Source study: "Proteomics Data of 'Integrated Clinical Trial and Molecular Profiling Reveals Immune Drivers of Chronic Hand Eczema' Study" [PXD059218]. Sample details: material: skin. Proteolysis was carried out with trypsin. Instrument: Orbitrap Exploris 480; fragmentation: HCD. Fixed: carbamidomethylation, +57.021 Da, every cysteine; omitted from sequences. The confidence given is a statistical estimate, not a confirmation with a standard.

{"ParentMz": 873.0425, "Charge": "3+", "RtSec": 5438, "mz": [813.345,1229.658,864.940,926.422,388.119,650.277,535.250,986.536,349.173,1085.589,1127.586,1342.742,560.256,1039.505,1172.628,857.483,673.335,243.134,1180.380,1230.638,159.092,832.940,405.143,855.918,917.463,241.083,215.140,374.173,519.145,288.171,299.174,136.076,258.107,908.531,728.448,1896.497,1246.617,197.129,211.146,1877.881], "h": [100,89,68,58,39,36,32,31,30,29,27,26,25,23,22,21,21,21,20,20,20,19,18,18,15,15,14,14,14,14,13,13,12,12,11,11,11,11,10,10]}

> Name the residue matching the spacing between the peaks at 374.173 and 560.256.
The match is tryptophan (W): gap 186.083, residue mass 186.079.

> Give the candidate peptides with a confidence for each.
  EIMWINDCEEEELLYDWSDK - 0.99

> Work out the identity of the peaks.
y6 at 813.35, y7 at 926.42, y5 at 650.28, y4 at 535.25, y3 at 349.17, b4 at 560.26, y8 at 1039.51, b5 at 673.34, b2 at 243.13, Imm-W at 159.09, a2 at 215.14, b3 at 374.17, int. NDCE at 519.15, Imm-Y at 136.08

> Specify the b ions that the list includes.
b2, b3, b4 and b5.

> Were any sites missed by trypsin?
No site was missed.

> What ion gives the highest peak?
The ion observed at m/z 813.345 is y6. It represents the last 6 residues (YDWSDK), charge 1+.